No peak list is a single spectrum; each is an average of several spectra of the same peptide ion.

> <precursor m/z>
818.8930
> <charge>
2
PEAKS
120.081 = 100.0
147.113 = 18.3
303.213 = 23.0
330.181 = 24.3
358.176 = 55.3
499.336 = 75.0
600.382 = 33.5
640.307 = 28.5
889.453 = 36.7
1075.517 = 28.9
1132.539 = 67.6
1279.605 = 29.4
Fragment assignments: [(147.113, "y1 +K"), (303.213, "y2 +R"), (499.336, "y4 +PV"), (600.382, "y5 +T"), (889.453, "y7 +C(+57.02)E"), (1075.517, "y9 +GE"), (1132.539, "y10 +G"), (1279.605, "y11 +F"), (640.307, "y11²⁺"), (358.176, "b3 +Q(-17.03)FV"), (330.181, "a3"), (120.081, "F immonium")]
Candidates, best first:
1. Q(-17.03)FVFGGEC(+57.02)ETPVRK (confidence 99%)
Modified residues: cyclisation to pyroglutamate on Q1 and carbamidomethylation on C8; Elemental formula: C73H109N19O22S; Theoretical neutral mass: 1635.7715 Da; Cleavages seen: 8 of 13; Source protein: Fructokinase (mak, P23917); Position in protein: 270-283; Organism: Escherichia coli; Order not shown by the fragments: Q1-V3, G6-E7, C8-E9, P11-V12

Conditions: The sample material stems from Escherichia coli. The fragments were produced by HCD.